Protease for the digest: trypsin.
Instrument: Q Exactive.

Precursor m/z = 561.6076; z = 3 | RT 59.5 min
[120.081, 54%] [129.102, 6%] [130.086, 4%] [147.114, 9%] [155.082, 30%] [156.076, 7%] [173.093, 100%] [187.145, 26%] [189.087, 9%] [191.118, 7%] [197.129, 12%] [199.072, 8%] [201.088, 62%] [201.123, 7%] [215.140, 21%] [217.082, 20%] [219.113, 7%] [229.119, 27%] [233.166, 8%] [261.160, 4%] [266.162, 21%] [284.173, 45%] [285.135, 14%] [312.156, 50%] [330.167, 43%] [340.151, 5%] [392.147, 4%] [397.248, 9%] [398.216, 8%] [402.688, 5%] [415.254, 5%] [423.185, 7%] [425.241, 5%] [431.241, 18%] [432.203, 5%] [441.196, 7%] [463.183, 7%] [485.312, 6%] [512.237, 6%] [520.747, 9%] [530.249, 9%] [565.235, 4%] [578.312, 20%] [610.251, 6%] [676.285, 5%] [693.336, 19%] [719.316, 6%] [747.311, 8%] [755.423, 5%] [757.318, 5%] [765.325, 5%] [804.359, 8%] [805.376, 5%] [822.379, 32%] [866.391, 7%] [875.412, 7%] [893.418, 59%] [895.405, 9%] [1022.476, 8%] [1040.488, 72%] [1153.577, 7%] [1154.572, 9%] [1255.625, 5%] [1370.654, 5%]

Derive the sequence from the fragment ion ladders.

From precursor m/z 561.6076 and charge 3+, the neutral mass comes to 1681.801 Da.

y ladder from the C-terminus, baseline water + proton = 19.018:
y1 147.114: +128.096 = K
y2 284.173: +137.059 = H
y3 431.241: +147.068 = F
y4 578.312: +147.071 = F
y5 693.336: +115.024 = D
y6 822.379: +129.043 = E
y7 893.418: +71.039 = A
y8 1040.488: +147.070 = F
y9 1153.577: +113.089 = L/I
Step from the last y ion to MH+: 529.23 = a gap, left open

Series: b; read from: N-terminus; start: a proton (1.007):
b2 201.088: +200.081 = a gap that may be A + E (this step gives no order)
b(n) 530.249: +329.161 = a gap, left open

That gives [200.081 Da][329.161 Da]LFAEDFFHK; these steps do not settle the rest. Leu and Ile weigh the same, so both are written L.

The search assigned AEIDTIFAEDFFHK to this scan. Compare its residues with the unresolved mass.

The gap of 200.081 is AE, calculated 200.080.
The gap of 329.161 is IDT, calculated 329.159.
The peptide's calculated mass is 1681.799 Da.

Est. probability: 99%
Annotated peaks: y1 = 147.114 | y2 = 284.173 | y3 = 431.241 | y4 = 578.312 | y5 = 693.336 | y6 = 822.379 | y7 = 893.418 | y8 = 1040.488 | y8 2+ = 520.747 | y9 = 1153.577 | b2 = 201.088 | b5 = 530.249 | y1-H2O = 129.102 | y1-NH3 = 130.086 | y2-H2O = 266.162 | y6-H2O 2+ = 402.688 | y7-H2O = 875.412 | y8-H2O = 1022.476 | b5-H2O = 512.237 | a2 = 173.093 | int TI-CO = 187.145 | int DT-CO = 189.087 | int FA-CO = 191.118 | int TI-H2O = 197.129 | int DT-H2O = 199.072 | int ID-CO = 201.123 | int TI = 215.140 | int DT = 217.082 | int FA = 219.113 | int ID = 229.119 | int IF-CO = 233.166 | int IF = 261.160 | int FH = 285.135 | int IDT-H2O = 312.156 | int IDT = 330.167 | int EDF = 392.147 | int FFH = 432.203 | int FAED = 463.183 | imm(F) = 120.081 | y9 iso1 = 1154.572